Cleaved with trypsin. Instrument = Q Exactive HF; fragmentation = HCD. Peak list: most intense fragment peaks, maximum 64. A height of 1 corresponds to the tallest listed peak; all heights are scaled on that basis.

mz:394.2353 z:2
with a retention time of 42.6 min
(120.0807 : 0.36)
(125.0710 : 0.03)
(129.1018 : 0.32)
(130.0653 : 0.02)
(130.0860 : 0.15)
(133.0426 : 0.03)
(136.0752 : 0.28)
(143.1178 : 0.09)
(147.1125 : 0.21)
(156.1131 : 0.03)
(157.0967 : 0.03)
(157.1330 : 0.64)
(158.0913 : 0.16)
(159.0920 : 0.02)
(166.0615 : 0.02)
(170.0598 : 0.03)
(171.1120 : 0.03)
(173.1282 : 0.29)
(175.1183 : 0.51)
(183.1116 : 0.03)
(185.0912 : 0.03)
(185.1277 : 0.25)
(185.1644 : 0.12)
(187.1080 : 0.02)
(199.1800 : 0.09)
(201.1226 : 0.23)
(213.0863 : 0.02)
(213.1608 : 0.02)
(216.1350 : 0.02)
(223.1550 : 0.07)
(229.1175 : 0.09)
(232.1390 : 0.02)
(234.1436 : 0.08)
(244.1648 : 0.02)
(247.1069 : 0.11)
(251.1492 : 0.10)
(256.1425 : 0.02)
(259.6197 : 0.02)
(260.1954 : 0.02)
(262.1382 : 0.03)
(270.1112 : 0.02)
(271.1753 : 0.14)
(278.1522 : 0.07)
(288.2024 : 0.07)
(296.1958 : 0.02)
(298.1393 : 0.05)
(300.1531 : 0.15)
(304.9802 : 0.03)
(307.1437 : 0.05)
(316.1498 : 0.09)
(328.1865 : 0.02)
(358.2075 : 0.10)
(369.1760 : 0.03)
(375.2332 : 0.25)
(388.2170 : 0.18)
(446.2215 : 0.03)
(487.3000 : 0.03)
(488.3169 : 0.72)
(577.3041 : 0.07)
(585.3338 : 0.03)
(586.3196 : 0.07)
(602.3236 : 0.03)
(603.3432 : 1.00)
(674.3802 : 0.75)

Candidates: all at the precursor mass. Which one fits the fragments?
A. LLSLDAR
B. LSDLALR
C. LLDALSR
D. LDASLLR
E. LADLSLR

LADLSLR, labeled E. Ion matches (b and y): 2 for A, 5 for B, 3 for C, 6 for D and 8 for E.

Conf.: 0.99
Peak annotations: y_5 = 603.3432 | y_6 = 674.3802 | y_4 = 488.3169 | a_2 = 157.1330 | y_1 = 175.1183 | int. LS-CO = 173.1282 | y_3 = 375.2332 | b_2 = 185.1277 | int. LS = 201.1226 | y_1-NH3 = 158.0913 | b_3 = 300.1531 | y_2-NH3 = 271.1753 | y_3-NH3 = 358.2075 | int. DLS = 316.1498 | int. DL = 229.1175 | y_2 = 288.2024 | y_5-NH3 = 586.3196 | int. DLS-H2O = 298.1393 | y_5-H2O = 585.3338 | int. LS-H2O = 183.1116